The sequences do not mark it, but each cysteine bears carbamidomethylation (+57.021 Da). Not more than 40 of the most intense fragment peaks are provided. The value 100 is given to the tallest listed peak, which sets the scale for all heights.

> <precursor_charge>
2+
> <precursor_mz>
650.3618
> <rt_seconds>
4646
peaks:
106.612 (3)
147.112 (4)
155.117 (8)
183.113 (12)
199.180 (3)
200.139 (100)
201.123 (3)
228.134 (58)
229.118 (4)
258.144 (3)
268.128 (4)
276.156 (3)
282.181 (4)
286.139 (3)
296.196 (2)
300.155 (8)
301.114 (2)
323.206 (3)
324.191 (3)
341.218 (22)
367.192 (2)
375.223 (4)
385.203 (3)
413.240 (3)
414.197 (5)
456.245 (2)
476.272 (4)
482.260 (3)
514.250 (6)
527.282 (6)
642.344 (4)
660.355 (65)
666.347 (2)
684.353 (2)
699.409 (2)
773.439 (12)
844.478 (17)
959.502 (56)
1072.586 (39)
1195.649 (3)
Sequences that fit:
* NLIDALPSTVEK (near certain)
Molecular formula: C57H98N14O20; Calculated mass: 1298.7082 Da; Explained intensity: 92%; Bonds covered: 9 of 11; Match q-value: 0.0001; Observed mass: 1298.709 Da; Order not shown by the fragments: N1-L2, P7-S8
Peak identities: 147.11: y1 | 276.16: y2 | 375.22: y3 | 476.27: y4 | 660.36: y6 | 773.44: y7 | 844.48: y8 | 959.50: y9 | 1072.59: y10 | 228.13: b2 | 341.22: b3 | 456.25: b4 | 527.28: b5 | 258.14: y2-H2O | 642.34: y6-H2O | 323.21: b3-H2O | 324.19: b3-NH3 | 200.14: a2 | 183.11: internal TV-H2O | 201.12: internal TV | 229.12: internal ID | 268.13: internal PST-H2O | 282.18: internal ALP | 286.14: internal PST | 300.16: internal IDA | 413.24: internal LIDA | 514.25: internal PSTVE

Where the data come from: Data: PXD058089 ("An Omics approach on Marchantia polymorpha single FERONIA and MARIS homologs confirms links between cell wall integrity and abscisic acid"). Taxonomy: Marchantia polymorpha. Sample conditions: run type: fraction series; material: thallus with rhizoids; pooled conditions: Tak-1, Tak-2, Mpfer-1, Mpmri-1; extract: strong cation exchange fractionation; fraction: SCX fraction 5. Cleavage enzyme: trypsin. Recorded with HCD fragmentation (instrument: Q Exactive Plus).